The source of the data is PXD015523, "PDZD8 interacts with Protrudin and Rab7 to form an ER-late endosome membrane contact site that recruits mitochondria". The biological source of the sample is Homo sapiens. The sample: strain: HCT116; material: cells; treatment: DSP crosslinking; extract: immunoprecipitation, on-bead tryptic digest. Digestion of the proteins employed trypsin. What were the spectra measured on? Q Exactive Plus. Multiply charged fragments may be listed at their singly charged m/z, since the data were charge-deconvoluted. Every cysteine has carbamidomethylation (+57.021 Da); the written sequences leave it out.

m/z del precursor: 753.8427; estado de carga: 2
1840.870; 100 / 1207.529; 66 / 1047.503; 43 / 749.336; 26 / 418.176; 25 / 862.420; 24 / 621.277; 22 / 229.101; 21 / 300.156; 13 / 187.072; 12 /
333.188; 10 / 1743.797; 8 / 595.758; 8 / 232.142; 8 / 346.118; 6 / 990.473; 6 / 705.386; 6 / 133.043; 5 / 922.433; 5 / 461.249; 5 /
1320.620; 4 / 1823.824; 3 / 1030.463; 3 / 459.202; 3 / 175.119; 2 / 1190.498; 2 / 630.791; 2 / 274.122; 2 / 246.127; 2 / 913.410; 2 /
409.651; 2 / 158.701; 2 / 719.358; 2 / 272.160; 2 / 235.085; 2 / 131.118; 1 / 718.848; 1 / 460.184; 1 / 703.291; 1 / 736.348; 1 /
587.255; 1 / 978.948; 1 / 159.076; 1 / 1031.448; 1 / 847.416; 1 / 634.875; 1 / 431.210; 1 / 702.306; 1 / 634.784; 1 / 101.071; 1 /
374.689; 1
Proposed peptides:
  DAICGQLQCQTGR [0.99]
Mods: only the fixed ones
Molecular formula: C58H99N21O22S2
Monoisotopic mass: 1505.6715 Da
Precursor mass error: -0.4 ppm
Matched intensity: 59%
Taxon: Homo sapiens
Annotated peaks: y10 at 1207.529, y9 at 1047.503, y6 at 749.336, y7 at 862.420, y5 at 621.277, b3 at 300.156, b2 at 187.072, y3 at 333.188, y10-17^2+ at 595.758, y2 at 232.142, int CGQ at 346.118, y8 at 990.473, imm(C(cam)) at 133.043, y4 at 461.249, y11 at 1320.620, y9-17 at 1030.463, int ICGQ at 459.202, y1 at 175.119, y10-17 at 1190.498, int IC at 274.122, int IC-28 at 246.127, a3 at 272.160, b4 at 460.184, a2 at 159.076, imm(Q) at 101.071